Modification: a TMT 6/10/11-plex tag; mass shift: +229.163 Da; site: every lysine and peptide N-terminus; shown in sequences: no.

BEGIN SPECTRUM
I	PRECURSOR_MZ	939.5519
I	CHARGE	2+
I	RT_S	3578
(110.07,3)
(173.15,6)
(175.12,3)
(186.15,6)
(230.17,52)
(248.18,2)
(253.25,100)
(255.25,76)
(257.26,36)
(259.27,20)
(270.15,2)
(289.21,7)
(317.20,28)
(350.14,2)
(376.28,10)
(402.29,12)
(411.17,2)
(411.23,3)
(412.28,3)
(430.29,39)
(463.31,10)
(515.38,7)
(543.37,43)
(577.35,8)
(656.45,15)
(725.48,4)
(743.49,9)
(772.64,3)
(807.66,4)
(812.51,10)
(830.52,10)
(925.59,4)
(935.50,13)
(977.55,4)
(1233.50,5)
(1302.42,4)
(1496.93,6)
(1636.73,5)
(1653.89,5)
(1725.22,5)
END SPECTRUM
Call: SLLLSSIQTENSK, probability 0.99
Share of listed intensity explained: 49%
Cleavages seen: 10 of 12
Measured neutral mass: 1877.089 Da
Fragment ions: y1 376.28; y2 463.31; y3 577.35; y6 935.50; b1 317.20; b2 430.29; b3 543.37; b4 656.45; b5 743.49; b6 830.52; b2-H2O 412.28; b5-H2O 725.48; b6-H2O 812.51; b7-H2O 925.59; a1 289.21; a2 402.29; a3 515.38; tag ion 230.17

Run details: Sampled organism(s): Lathyrus oleraceus subsp. oleraceus. Experimental condition: material: seed protein isolate. Protease used: trypsin. These spectra were measured on Q Exactive.